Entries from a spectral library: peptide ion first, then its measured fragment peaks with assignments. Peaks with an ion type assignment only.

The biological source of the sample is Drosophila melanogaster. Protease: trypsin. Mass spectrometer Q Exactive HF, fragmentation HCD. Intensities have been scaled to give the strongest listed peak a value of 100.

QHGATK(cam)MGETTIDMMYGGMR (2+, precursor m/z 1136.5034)
#1 (175.119,8) y1+
#2 (248.113,11) b2-H2O+
#3 (249.097,15) b2-NH3+
#4 (266.125,5) b2+
#5 (306.119,10) b3-NH3+
#6 (376.171,3) b4-H2O+
#7 (377.158,12) b4-NH3+
#8 (420.201,8) y4+
#9 (478.206,6) b5-NH3+
#10 (583.264,10) y5+
#11 (663.322,10) b6-NH3+
#12 (714.310,7) y6+
#13 (794.360,8) b7-NH3+
#14 (811.389,3) b7+
#15 (845.348,34) y7+
#16 (939.901,3) y16++
#17 (960.373,14) y8+
#18 (980.437,5) b9-NH3+
#19 (1003.952,11) y18++
#20 (1072.475,10) y19++
#21 (1073.461,10) y9+
#22 (1127.511,60) parent-H2O++
#23 (1127.996,100) parent-NH3++
#24 (1174.504,10) y10+
#25 (1275.557,19) y11+
#26 (1404.585,9) y12+
#27 (1409.647,3) b13-H2O+
#28 (1410.620,7) b13-NH3+
#29 (1461.618,42) y13+
#30 (1574.630,2) y14-H2O+
#31 (1592.657,41) y14+
#32 (1777.804,11) y15+
#33 (1878.802,8) y16+
#34 (1949.840,2) y17+
#35 (2006.863,19) y18+
Match confidence: 0.90